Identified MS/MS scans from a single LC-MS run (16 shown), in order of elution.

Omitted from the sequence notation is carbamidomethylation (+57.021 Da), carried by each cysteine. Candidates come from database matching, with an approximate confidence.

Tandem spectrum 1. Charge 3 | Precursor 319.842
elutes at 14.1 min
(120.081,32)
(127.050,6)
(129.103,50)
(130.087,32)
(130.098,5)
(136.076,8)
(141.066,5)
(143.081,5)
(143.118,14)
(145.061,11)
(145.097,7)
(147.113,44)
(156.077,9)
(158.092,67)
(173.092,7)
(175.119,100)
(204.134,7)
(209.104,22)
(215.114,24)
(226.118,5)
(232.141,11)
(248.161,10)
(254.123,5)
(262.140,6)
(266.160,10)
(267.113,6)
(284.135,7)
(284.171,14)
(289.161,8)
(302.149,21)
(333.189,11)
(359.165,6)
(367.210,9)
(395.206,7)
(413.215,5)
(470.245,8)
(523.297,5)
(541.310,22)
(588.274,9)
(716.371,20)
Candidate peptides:
1) AAVSDRPNK (0.90)
Theoretical neutral mass: 956.5039 Da
Matched intensity: 23%
Cleavages seen: 3 of 8
Ion assignments:
(120.081,32) "?"
(127.050,6) "?"
(129.103,50) "y1-H2O"
(130.087,32) "y1-NH3"
(130.098,5) "?"
(136.076,8) "?"
(141.066,5) "?"
(143.081,5) "b2"
(143.118,14) "?"
(145.061,11) "?"
(145.097,7) "?"
(147.113,44) "y1"
(156.077,9) "?"
(158.092,67) "?"
(173.092,7) "?"
(175.119,100) "?"
(204.134,7) "?"
(209.104,22) "?"
(215.114,24) "?"
(226.118,5) "?"
(232.141,11) "?"
(248.161,10) "?"
(254.123,5) "?"
(262.140,6) "?"
(266.160,10) "?"
(267.113,6) "?"
(284.135,7) "?"
(284.171,14) "?"
(289.161,8) "?"
(302.149,21) "?"
(333.189,11) "?"
(359.165,6) "?"
(367.210,9) "?"
(395.206,7) "?"
(413.215,5) "?"
(470.245,8) "?"
(523.297,5) "?"
(541.310,22) "?"
(588.274,9) "?"
(716.371,20) "y6"

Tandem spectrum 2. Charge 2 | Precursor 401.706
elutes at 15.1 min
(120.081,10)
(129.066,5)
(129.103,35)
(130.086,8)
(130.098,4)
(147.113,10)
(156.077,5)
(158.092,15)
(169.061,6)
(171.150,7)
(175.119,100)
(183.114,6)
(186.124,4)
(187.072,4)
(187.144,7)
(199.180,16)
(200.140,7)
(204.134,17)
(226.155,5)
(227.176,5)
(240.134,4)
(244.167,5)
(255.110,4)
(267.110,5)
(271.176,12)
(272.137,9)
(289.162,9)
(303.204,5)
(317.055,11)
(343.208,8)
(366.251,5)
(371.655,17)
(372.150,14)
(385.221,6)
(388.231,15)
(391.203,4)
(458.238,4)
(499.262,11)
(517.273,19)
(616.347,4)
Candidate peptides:
1) EGVEVNR (0.99)
Theoretical neutral mass: 801.3981 Da
Matched intensity: 43%
Cleavages seen: 5 of 6
Protein: Formate dehydrogenase-O, major subunit (fdoG, B4F0S4)
Ion assignments:
(120.081,10) "?"
(129.066,5) "?"
(129.103,35) "?"
(130.086,8) "?"
(130.098,4) "?"
(147.113,10) "?"
(156.077,5) "?"
(158.092,15) "y1-NH3"
(169.061,6) "b2-H2O"
(171.150,7) "?"
(175.119,100) "y1"
(183.114,6) "?"
(186.124,4) "?"
(187.072,4) "b2"
(187.144,7) "?"
(199.180,16) "?"
(200.140,7) "?"
(204.134,17) "?"
(226.155,5) "?"
(227.176,5) "?"
(240.134,4) "?"
(244.167,5) "?"
(255.110,4) "?"
(267.110,5) "?"
(271.176,12) "?"
(272.137,9) "y2-NH3"
(289.162,9) "y2"
(303.204,5) "?"
(317.055,11) "?"
(343.208,8) "?"
(366.251,5) "?"
(371.655,17) "?"
(372.150,14) "?"
(385.221,6) "?"
(388.231,15) "y3"
(391.203,4) "?"
(458.238,4) "?"
(499.262,11) "y4-H2O"
(517.273,19) "y4"
(616.347,4) "y5"

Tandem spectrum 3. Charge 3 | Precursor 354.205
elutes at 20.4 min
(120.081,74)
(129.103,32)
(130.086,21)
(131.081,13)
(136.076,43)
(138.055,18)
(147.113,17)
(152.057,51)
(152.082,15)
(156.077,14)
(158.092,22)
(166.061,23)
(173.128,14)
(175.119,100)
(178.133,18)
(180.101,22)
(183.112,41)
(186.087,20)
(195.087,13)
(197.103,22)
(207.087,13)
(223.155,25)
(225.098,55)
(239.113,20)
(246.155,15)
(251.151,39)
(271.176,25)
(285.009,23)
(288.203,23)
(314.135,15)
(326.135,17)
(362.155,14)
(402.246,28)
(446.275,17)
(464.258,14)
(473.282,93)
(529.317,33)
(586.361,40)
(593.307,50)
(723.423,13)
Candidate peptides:
1) LHSHIANIR (0.99)
Theoretical neutral mass: 1059.5938 Da
Matched intensity: 33%
Cleavages seen: 6 of 8
Ion assignments:
(120.081,74) "?"
(129.103,32) "?"
(130.086,21) "?"
(131.081,13) "?"
(136.076,43) "?"
(138.055,18) "?"
(147.113,17) "?"
(152.057,51) "?"
(152.082,15) "?"
(156.077,14) "?"
(158.092,22) "y1-NH3"
(166.061,23) "?"
(173.128,14) "?"
(175.119,100) "y1"
(178.133,18) "?"
(180.101,22) "?"
(183.112,41) "?"
(186.087,20) "?"
(195.087,13) "?"
(197.103,22) "?"
(207.087,13) "?"
(223.155,25) "a2"
(225.098,55) "?"
(239.113,20) "?"
(246.155,15) "?"
(251.151,39) "b2"
(271.176,25) "y2-NH3"
(285.009,23) "?"
(288.203,23) "y2"
(314.135,15) "?"
(326.135,17) "?"
(362.155,14) "HSH internal"
(402.246,28) "y3"
(446.275,17) "?"
(464.258,14) "?"
(473.282,93) "y4"
(529.317,33) "?"
(586.361,40) "?"
(593.307,50) "?"
(723.423,13) "y6"

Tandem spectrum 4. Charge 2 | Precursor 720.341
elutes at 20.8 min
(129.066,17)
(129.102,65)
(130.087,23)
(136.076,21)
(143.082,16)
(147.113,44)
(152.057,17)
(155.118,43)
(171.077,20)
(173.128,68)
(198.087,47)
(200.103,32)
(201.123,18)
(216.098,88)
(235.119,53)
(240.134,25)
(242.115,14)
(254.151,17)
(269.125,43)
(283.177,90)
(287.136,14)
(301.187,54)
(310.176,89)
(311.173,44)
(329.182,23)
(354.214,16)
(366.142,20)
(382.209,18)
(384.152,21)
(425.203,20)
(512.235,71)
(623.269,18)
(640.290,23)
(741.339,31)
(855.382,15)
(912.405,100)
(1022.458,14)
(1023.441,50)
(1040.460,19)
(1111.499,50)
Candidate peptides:
1) AGSIAQGNTQSDYK (0.99)
Theoretical neutral mass: 1438.6688 Da
Matched intensity: 72%
Cleavages seen: 12 of 13
Protein: Serine transporter (sdaC, B4ET11)
Ion assignments:
(129.066,17) "b2"
(129.102,65) "y1-H2O"
(130.087,23) "y1-NH3"
(136.076,21) "imm. Y"
(143.082,16) "?"
(147.113,44) "y1"
(152.057,17) "?"
(155.118,43) "?"
(171.077,20) "?"
(173.128,68) "SI-CO internal"
(198.087,47) "b3-H2O"
(200.103,32) "AQ internal"
(201.123,18) "SI internal"
(216.098,88) "b3"
(235.119,53) "?"
(240.134,25) "?"
(242.115,14) "?"
(254.151,17) "?"
(269.125,43) "?"
(283.177,90) "?"
(287.136,14) "?"
(301.187,54) "a4"
(310.176,89) "y2"
(311.173,44) "b4-H2O"
(329.182,23) "b4"
(354.214,16) "?"
(366.142,20) "?"
(382.209,18) "b5-H2O"
(384.152,21) "?"
(425.203,20) "y3"
(512.235,71) "y4"
(623.269,18) "y5-NH3"
(640.290,23) "y5"
(741.339,31) "y6"
(855.382,15) "y7"
(912.405,100) "y8"
(1022.458,14) "y9-H2O"
(1023.441,50) "y9-NH3"
(1040.460,19) "y9"
(1111.499,50) "y10"

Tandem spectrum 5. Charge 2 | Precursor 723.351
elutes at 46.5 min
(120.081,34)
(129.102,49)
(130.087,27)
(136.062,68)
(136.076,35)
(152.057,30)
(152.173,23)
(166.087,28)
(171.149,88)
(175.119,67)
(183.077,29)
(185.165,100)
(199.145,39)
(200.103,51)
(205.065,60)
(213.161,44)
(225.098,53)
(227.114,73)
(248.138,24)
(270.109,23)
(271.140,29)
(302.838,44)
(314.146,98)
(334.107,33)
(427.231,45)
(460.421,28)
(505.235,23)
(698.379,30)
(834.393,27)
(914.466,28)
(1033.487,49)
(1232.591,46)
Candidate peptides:
1) VVM(ox)GESEGTLISHA (0.90)
Theoretical neutral mass: 1444.6868 Da
Matched intensity: 30%
Cleavages seen: 6 of 13
Protein: Uridylate kinase (pyrH, B4F2D1)
Ion assignments:
(120.081,34) "?"
(129.102,49) "?"
(130.087,27) "?"
(136.062,68) "?"
(136.076,35) "?"
(152.057,30) "?"
(152.173,23) "?"
(166.087,28) "?"
(171.149,88) "a2"
(175.119,67) "?"
(183.077,29) "?"
(185.165,100) "?"
(199.145,39) "b2"
(200.103,51) "?"
(205.065,60) "?"
(213.161,44) "?"
(225.098,53) "?"
(227.114,73) "y2"
(248.138,24) "?"
(270.109,23) "?"
(271.140,29) "?"
(302.838,44) "?"
(314.146,98) "y3"
(334.107,33) "M(ox)GE internal"
(427.231,45) "y4"
(460.421,28) "?"
(505.235,23) "?"
(698.379,30) "y7"
(834.393,27) "?"
(914.466,28) "y9"
(1033.487,49) "?"
(1232.591,46) "?"

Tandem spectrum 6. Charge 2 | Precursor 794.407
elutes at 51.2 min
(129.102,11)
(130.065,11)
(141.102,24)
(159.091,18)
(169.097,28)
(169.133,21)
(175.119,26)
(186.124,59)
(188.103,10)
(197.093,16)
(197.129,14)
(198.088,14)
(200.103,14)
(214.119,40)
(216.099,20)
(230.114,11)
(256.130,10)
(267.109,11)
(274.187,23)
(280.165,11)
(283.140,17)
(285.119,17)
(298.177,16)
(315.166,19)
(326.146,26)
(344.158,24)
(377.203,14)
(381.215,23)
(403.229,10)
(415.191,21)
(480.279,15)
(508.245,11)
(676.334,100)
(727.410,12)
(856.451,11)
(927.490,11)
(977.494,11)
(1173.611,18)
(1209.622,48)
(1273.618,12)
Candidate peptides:
1) NTQAPVTTVPAMTEK (0.99)
Theoretical neutral mass: 1586.7974 Da
Matched intensity: 37%
Cleavages seen: 7 of 14
Protein: Protease 3 (ptrA, B4F2F8)
Ion assignments:
(129.102,11) "y1-H2O"
(130.065,11) "?"
(141.102,24) "?"
(159.091,18) "?"
(169.097,28) "?"
(169.133,21) "?"
(175.119,26) "?"
(186.124,59) "?"
(188.103,10) "a2"
(197.093,16) "?"
(197.129,14) "?"
(198.088,14) "b2-H2O"
(200.103,14) "?"
(214.119,40) "?"
(216.099,20) "b2"
(230.114,11) "?"
(256.130,10) "?"
(267.109,11) "?"
(274.187,23) "?"
(280.165,11) "PVT-H2O internal"
(283.140,17) "?"
(285.119,17) "?"
(298.177,16) "PVT internal"
(315.166,19) "?"
(326.146,26) "b3-H2O"
(344.158,24) "b3"
(377.203,14) "y3"
(381.215,23) "?"
(403.229,10) "?"
(415.191,21) "b4"
(480.279,15) "?"
(508.245,11) "y4"
(676.334,100) "y6"
(727.410,12) "?"
(856.451,11) "?"
(927.490,11) "?"
(977.494,11) "y9"
(1173.611,18) "y11"
(1209.622,48) "?"
(1273.618,12) "?"

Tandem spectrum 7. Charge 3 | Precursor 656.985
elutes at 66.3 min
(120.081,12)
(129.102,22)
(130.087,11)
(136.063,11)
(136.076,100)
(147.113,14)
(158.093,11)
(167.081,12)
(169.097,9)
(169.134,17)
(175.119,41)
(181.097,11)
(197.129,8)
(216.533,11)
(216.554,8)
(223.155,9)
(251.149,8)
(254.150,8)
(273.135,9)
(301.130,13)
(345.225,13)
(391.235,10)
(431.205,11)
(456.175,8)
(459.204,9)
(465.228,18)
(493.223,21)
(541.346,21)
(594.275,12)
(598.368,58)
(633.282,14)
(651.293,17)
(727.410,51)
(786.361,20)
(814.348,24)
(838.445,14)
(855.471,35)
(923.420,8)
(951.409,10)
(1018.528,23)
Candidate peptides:
1) (pyro)-QMLHTGYHYQEGPVAVR (0.99)
Theoretical neutral mass: 1967.9312 Da
Matched intensity: 79%
Cleavages seen: 11 of 16
Protein: 1-deoxy-D-xylulose-5-phosphate synthase (dxs, B4EU31)
Ion assignments:
(120.081,12) "?"
(129.102,22) "?"
(130.087,11) "?"
(136.063,11) "?"
(136.076,100) "imm. Y"
(147.113,14) "?"
(158.093,11) "y1-NH3"
(167.081,12) "?"
(169.097,9) "?"
(169.134,17) "PV-CO internal"
(175.119,41) "y1"
(181.097,11) "?"
(197.129,8) "PV internal"
(216.533,11) "?"
(216.554,8) "?"
(223.155,9) "LH-CO internal"
(251.149,8) "LH internal"
(254.150,8) "GPV internal"
(273.135,9) "YH-CO internal"
(301.130,13) "YH internal"
(345.225,13) "y3"
(391.235,10) "?"
(431.205,11) "?"
(456.175,8) "?"
(459.204,9) "?"
(465.228,18) "a4"
(493.223,21) "b4"
(541.346,21) "y5"
(594.275,12) "b5"
(598.368,58) "y6"
(633.282,14) "b6-H2O"
(651.293,17) "b6"
(727.410,51) "y7"
(786.361,20) "a7"
(814.348,24) "b7"
(838.445,14) "y8-NH3"
(855.471,35) "y8"
(923.420,8) "a8"
(951.409,10) "b8"
(1018.528,23) "y9"

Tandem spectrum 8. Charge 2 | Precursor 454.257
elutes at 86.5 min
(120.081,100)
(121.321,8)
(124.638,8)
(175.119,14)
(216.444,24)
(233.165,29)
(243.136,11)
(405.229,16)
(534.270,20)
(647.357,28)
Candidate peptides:
1) FLIEVMR (0.99)
Theoretical neutral mass: 906.4997 Da
Matched intensity: 85%
Cleavages seen: 4 of 6
Protein: Plasmid stability/partitioning protein (PMIP35, B1VJ76)
Ion assignments:
(120.081,100) "imm. F"
(121.321,8) "?"
(124.638,8) "?"
(175.119,14) "y1"
(216.444,24) "?"
(233.165,29) "a2"
(243.136,11) "IE internal"
(405.229,16) "y3"
(534.270,20) "y4"
(647.357,28) "y5"

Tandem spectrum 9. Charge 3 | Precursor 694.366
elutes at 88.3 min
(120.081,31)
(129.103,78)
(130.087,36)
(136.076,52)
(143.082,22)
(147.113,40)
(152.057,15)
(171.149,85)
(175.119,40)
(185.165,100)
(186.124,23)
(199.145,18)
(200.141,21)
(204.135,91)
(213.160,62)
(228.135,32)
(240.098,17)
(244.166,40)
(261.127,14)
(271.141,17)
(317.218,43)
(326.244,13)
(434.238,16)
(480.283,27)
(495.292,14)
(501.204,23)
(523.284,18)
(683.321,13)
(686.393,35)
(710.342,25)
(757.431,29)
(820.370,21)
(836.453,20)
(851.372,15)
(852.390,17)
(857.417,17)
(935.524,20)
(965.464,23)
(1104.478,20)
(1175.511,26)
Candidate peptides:
1) VVPPGTGICHQVNLEYLGK (0.90)
Theoretical neutral mass: 2080.0775 Da
Matched intensity: 43%
Cleavages seen: 7 of 18
Protein: Aconitate hydratase (acnA, B4EW11)
Ion assignments:
(120.081,31) "?"
(129.103,78) "y1-H2O"
(130.087,36) "y1-NH3"
(136.076,52) "imm. Y"
(143.082,22) "?"
(147.113,40) "y1"
(152.057,15) "?"
(171.149,85) "a2"
(175.119,40) "?"
(185.165,100) "?"
(186.124,23) "y2-H2O"
(199.145,18) "b2"
(200.141,21) "?"
(204.135,91) "y2"
(213.160,62) "?"
(228.135,32) "?"
(240.098,17) "?"
(244.166,40) "?"
(261.127,14) "?"
(271.141,17) "?"
(317.218,43) "y3"
(326.244,13) "?"
(434.238,16) "?"
(480.283,27) "y4"
(495.292,14) "?"
(501.204,23) "?"
(523.284,18) "y9-H2O^2"
(683.321,13) "?"
(686.393,35) "?"
(710.342,25) "?"
(757.431,29) "?"
(820.370,21) "?"
(836.453,20) "y7"
(851.372,15) "?"
(852.390,17) "?"
(857.417,17) "?"
(935.524,20) "y8"
(965.464,23) "?"
(1104.478,20) "?"
(1175.511,26) "?"

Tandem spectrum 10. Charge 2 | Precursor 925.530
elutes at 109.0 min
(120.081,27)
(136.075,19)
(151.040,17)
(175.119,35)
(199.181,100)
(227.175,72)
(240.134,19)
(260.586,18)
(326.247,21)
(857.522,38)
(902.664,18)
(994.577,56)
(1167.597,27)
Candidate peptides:
1) IIVSGTIGDHGATILNLR (0.90)
Theoretical neutral mass: 1849.0421 Da
Matched intensity: 69%
Cleavages seen: 5 of 17
Protein: Hydrogenase formation protein (hypE, B4F2X6)
Ion assignments:
(120.081,27) "?"
(136.075,19) "?"
(151.040,17) "?"
(175.119,35) "y1"
(199.181,100) "a2"
(227.175,72) "b2"
(240.134,19) "?"
(260.586,18) "?"
(326.247,21) "b3"
(857.522,38) "y8"
(902.664,18) "?"
(994.577,56) "y9"
(1167.597,27) "?"

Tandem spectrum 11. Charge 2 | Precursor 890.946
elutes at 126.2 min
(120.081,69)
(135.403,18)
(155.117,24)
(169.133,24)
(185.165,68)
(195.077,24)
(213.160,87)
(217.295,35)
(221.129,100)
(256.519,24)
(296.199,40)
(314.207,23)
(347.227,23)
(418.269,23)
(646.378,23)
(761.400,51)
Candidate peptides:
1) VLTFTDDEVDIDATVK (0.90)
Theoretical neutral mass: 1779.8778 Da
Matched intensity: 62%
Cleavages seen: 6 of 15
Protein: Cold-shock protein (PMI2984, B4EZZ5)
Ion assignments:
(120.081,69) "imm. F"
(135.403,18) "?"
(155.117,24) "?"
(169.133,24) "?"
(185.165,68) "a2"
(195.077,24) "?"
(213.160,87) "b2"
(217.295,35) "?"
(221.129,100) "?"
(256.519,24) "?"
(296.199,40) "b3-H2O"
(314.207,23) "b3"
(347.227,23) "y3"
(418.269,23) "y4"
(646.378,23) "y6"
(761.400,51) "y7"

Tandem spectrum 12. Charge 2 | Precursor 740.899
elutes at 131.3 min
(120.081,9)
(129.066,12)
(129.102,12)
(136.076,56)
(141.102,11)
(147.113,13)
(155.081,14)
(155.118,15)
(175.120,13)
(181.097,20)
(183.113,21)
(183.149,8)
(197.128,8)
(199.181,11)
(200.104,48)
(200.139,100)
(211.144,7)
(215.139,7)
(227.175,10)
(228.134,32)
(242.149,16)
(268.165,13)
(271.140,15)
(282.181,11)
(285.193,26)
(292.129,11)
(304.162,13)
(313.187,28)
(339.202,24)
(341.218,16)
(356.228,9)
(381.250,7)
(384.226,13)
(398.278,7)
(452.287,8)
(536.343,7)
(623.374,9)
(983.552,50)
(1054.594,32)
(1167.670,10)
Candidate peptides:
1) NLITDDSVSYILK (0.90)
Theoretical neutral mass: 1479.7821 Da
Matched intensity: 32%
Cleavages seen: 5 of 12
Protein: O antigen biosynthesis protein (PMI3193, B4F149)
Ion assignments:
(120.081,9) "?"
(129.066,12) "?"
(129.102,12) "y1-H2O"
(136.076,56) "imm. Y"
(141.102,11) "?"
(147.113,13) "y1"
(155.081,14) "?"
(155.118,15) "?"
(175.120,13) "?"
(181.097,20) "?"
(183.113,21) "?"
(183.149,8) "?"
(197.128,8) "?"
(199.181,11) "?"
(200.104,48) "?"
(200.139,100) "a2"
(211.144,7) "?"
(215.139,7) "?"
(227.175,10) "?"
(228.134,32) "b2"
(242.149,16) "?"
(268.165,13) "?"
(271.140,15) "?"
(282.181,11) "?"
(285.193,26) "?"
(292.129,11) "?"
(304.162,13) "?"
(313.187,28) "?"
(339.202,24) "?"
(341.218,16) "b3"
(356.228,9) "?"
(381.250,7) "?"
(384.226,13) "?"
(398.278,7) "?"
(452.287,8) "?"
(536.343,7) "y4"
(623.374,9) "y5"
(983.552,50) "?"
(1054.594,32) "?"
(1167.670,10) "?"
Likely co-fragmented peptide: AGALIAPIQIVEER, charge 2, m/z 740.43; its peaks: b2 129.066, y1 175.120, b3 200.104, y2 304.162, b4 313.187, y8 983.552, y9 1054.594, y10 1167.670

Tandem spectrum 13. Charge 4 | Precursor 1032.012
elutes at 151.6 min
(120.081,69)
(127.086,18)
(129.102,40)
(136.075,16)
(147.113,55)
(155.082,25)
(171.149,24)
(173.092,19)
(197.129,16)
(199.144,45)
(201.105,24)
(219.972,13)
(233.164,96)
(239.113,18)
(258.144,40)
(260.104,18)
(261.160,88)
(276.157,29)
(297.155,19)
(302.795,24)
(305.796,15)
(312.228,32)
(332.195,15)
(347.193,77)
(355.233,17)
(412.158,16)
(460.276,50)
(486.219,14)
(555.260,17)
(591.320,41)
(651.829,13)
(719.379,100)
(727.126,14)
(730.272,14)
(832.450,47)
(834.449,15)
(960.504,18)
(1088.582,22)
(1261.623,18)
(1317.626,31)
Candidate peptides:
1) LFATGTTGNLVNHHTGLEVTQMLSGPMGGDQQIGAMIAEK (0.90)
Theoretical neutral mass: 4124.0129 Da
Matched intensity: 72%
Cleavages seen: 12 of 39
Protein: Methylglyoxal synthase (mgsA, B4EVE1)
Ion assignments:
(120.081,69) "imm. F"
(127.086,18) "GP-CO internal"
(129.102,40) "y1-H2O"
(136.075,16) "?"
(147.113,55) "y1"
(155.082,25) "GP internal"
(171.149,24) "?"
(173.092,19) "AT internal"
(197.129,16) "?"
(199.144,45) "?"
(201.105,24) "?"
(219.972,13) "?"
(233.164,96) "a2"
(239.113,18) "HT internal"
(258.144,40) "y2-H2O"
(260.104,18) "QM internal"
(261.160,88) "b2"
(276.157,29) "y2"
(297.155,19) "?"
(302.795,24) "?"
(305.796,15) "?"
(312.228,32) "?"
(332.195,15) "b3"
(347.193,77) "y3"
(355.233,17) "?"
(412.158,16) "?"
(460.276,50) "y4"
(486.219,14) "?"
(555.260,17) "?"
(591.320,41) "b6"
(651.829,13) "?"
(719.379,100) "y7"
(727.126,14) "?"
(730.272,14) "?"
(832.450,47) "y8"
(834.449,15) "?"
(960.504,18) "y9"
(1088.582,22) "y10"
(1261.623,18) "?"
(1317.626,31) "y13"

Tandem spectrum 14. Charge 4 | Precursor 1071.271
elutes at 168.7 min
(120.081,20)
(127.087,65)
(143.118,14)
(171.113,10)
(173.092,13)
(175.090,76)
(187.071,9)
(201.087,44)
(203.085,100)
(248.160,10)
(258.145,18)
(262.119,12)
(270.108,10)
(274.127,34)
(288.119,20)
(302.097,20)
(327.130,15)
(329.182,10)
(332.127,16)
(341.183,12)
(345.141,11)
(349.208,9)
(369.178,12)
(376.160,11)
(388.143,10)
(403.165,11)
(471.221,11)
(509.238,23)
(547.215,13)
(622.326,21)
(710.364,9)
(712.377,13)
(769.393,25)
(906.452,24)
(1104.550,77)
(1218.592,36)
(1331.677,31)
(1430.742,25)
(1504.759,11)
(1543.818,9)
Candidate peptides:
1) AMAESGIADDANYFLGSHLGFIANSGEIVLNPTHFLCTTK (0.90)
Theoretical neutral mass: 4281.0511 Da
Matched intensity: 78%
Cleavages seen: 14 of 39
Protein: Probable aminohydrolase (PMI3674, B4EXM4)
Ion assignments:
(120.081,20) "imm. F"
(127.087,65) "?"
(143.118,14) "GI-CO internal"
(171.113,10) "GI internal"
(173.092,13) "AE-CO internal"
(175.090,76) "a2"
(187.071,9) "AD internal"
(201.087,44) "AE internal"
(203.085,100) "b2"
(248.160,10) "y2"
(258.145,18) "SGI internal"
(262.119,12) "?"
(270.108,10) "AES-H2O internal"
(274.127,34) "?"
(288.119,20) "AES internal"
(302.097,20) "ADD internal"
(327.130,15) "?"
(329.182,10) "SGIA internal"
(332.127,16) "MAE internal"
(341.183,12) "?"
(345.141,11) "AESG internal"
(349.208,9) "y3"
(369.178,12) "?"
(376.160,11) "?"
(388.143,10) "NSGE internal"
(403.165,11) "b4"
(471.221,11) "?"
(509.238,23) "y4"
(547.215,13) "b6"
(622.326,21) "y5"
(710.364,9) "?"
(712.377,13) "?"
(769.393,25) "y6"
(906.452,24) "y7"
(1104.550,77) "y9"
(1218.592,36) "y10"
(1331.677,31) "y11"
(1430.742,25) "y12"
(1504.759,11) "?"
(1543.818,9) "y13"

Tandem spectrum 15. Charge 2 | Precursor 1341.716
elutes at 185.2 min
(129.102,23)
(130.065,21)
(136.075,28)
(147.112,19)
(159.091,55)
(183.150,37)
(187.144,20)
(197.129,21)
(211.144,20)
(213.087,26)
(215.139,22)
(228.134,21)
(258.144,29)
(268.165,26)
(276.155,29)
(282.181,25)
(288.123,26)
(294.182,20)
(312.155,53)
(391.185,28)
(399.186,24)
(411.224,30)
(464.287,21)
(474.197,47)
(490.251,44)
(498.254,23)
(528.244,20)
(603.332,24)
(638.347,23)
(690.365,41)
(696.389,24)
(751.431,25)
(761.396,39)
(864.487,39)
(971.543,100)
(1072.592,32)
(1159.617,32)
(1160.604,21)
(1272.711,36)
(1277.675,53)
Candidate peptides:
1) WTADVSPDVVLNILSTPIASIVDEK (0.99)
Theoretical neutral mass: 2681.4164 Da
Matched intensity: 67%
Cleavages seen: 12 of 24
Protein: ABC transporter, substrate binding protein (PMI1480, B4EXR3)
Ion assignments:
(129.102,23) "y1-H2O"
(130.065,21) "?"
(136.075,28) "?"
(147.112,19) "y1"
(159.091,55) "imm. W"
(183.150,37) "PI-CO internal"
(187.144,20) "?"
(197.129,21) "?"
(211.144,20) "PI internal"
(213.087,26) "PD internal"
(215.139,22) "?"
(228.134,21) "LN internal"
(258.144,29) "y2-H2O"
(268.165,26) "?"
(276.155,29) "y2"
(282.181,25) "PIA internal"
(288.123,26) "?"
(294.182,20) "?"
(312.155,53) "PDV internal"
(391.185,28) "y3"
(399.186,24) "DVSP internal"
(411.224,30) "PDVV internal"
(464.287,21) "?"
(474.197,47) "b4"
(490.251,44) "y4"
(498.254,23) "?"
(528.244,20) "?"
(603.332,24) "y5"
(638.347,23) "PDVVLN internal"
(690.365,41) "y6"
(696.389,24) "?"
(751.431,25) "?"
(761.396,39) "y7"
(864.487,39) "?"
(971.543,100) "y9"
(1072.592,32) "y10"
(1159.617,32) "y11"
(1160.604,21) "?"
(1272.711,36) "y12"
(1277.675,53) "?"

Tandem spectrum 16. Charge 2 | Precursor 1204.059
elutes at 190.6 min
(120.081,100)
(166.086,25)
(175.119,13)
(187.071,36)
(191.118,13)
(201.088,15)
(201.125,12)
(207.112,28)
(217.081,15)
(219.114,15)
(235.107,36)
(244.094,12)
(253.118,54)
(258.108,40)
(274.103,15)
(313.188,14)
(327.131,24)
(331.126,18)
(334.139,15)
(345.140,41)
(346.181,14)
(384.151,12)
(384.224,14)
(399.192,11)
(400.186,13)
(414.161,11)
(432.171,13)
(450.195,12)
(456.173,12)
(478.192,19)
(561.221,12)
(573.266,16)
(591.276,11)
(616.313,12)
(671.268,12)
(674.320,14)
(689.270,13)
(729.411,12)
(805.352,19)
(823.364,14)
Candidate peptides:
1) SGGEFLTMLAQAISEQSGEAFSF (0.90)
Theoretical neutral mass: 2406.1049 Da
Matched intensity: 82%
Cleavages seen: 7 of 22
Protein: Iron-sulfur cluster assembly protein CyaY (cyaY, B4F1X5)
Ion assignments:
(120.081,100) "imm. F"
(166.086,25) "y1"
(175.119,13) "?"
(187.071,36) "GE internal"
(191.118,13) "AF-CO internal"
(201.088,15) "EA internal"
(201.125,12) "IS internal"
(207.112,28) "?"
(217.081,15) "SE internal"
(219.114,15) "AF internal"
(235.107,36) "y2-H2O"
(244.094,12) "GGE internal"
(253.118,54) "y2"
(258.108,40) "EQ internal"
(274.103,15) "SGE internal"
(313.188,14) "LAQ internal"
(327.131,24) "SEQ-H2O internal"
(331.126,18) "b4"
(334.139,15) "GEF internal"
(345.140,41) "SEQ internal"
(346.181,14) "LTM internal"
(384.151,12) "?"
(384.224,14) "LAQA internal"
(399.192,11) "?"
(400.186,13) "y3"
(414.161,11) "?"
(432.171,13) "SEQS internal"
(450.195,12) "a5"
(456.173,12) "?"
(478.192,19) "b5"
(561.221,12) "?"
(573.266,16) "b6-H2O"
(591.276,11) "b6"
(616.313,12) "?"
(671.268,12) "?"
(674.320,14) "b7-H2O"
(689.270,13) "?"
(729.411,12) "?"
(805.352,19) "b8-H2O"
(823.364,14) "b8"

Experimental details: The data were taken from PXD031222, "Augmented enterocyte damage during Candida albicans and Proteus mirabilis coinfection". Species listed for the study: Candida albicans and Proteus mirabilis HI4320. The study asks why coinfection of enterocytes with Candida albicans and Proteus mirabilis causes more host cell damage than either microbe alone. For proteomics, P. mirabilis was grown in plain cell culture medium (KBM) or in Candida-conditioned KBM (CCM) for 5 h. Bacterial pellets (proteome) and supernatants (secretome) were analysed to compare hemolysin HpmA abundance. Recorded for this sample: strain: HI4320; medium: KBM cell culture medium; treatment: none (unconditioned medium); time: 5 h. For digestion, trypsin was used. Instrument = Q Exactive HF.